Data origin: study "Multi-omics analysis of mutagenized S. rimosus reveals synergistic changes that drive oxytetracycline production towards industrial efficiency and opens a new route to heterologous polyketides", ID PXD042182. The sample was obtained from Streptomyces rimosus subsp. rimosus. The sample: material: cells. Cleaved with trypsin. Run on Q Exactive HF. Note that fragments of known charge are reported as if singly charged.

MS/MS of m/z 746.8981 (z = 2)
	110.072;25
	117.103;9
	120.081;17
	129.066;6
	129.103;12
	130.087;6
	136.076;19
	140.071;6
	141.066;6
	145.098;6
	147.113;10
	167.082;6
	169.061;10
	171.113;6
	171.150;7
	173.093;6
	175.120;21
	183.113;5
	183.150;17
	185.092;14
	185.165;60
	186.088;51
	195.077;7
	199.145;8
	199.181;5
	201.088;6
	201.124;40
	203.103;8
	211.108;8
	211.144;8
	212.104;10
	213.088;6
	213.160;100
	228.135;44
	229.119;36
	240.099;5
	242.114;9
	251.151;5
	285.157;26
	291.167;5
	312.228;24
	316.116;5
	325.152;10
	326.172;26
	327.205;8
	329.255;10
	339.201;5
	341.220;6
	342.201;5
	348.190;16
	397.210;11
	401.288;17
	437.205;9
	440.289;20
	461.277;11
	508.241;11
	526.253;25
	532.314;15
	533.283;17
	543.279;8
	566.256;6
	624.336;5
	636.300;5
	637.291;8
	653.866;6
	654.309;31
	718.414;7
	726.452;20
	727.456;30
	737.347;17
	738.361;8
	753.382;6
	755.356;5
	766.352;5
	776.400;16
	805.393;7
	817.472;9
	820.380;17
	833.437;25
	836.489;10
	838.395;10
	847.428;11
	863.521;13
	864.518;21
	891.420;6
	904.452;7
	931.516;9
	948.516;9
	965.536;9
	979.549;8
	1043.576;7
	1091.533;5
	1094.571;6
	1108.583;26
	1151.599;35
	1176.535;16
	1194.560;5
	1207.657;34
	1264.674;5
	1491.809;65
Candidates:
1. DLIGYNSELEIVK 0.90
Calculated monoisotopic mass: 1491.7821 Da
Precursor mass error: -0.3 ppm
Share of listed intensity explained: 14%
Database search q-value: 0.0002
Protein: Cocaine esterase (cocE2, A0ABY3YVW6)
Protein positions: 572-584
Protein's organism: Streptomyces rimosus
Annotated peaks: 129.103 y1-H2O | 130.087 y1-NH3 | 136.076 immonium Y | 147.113 y1 | 201.124 a2 | 211.108 b2-H2O | 229.119 b2 | 342.201 b3 | 624.336 y11-NH3++ | 817.472 y7 | 931.516 y8 | 1094.571 y9 | 1151.599 y10 | 1264.674 y11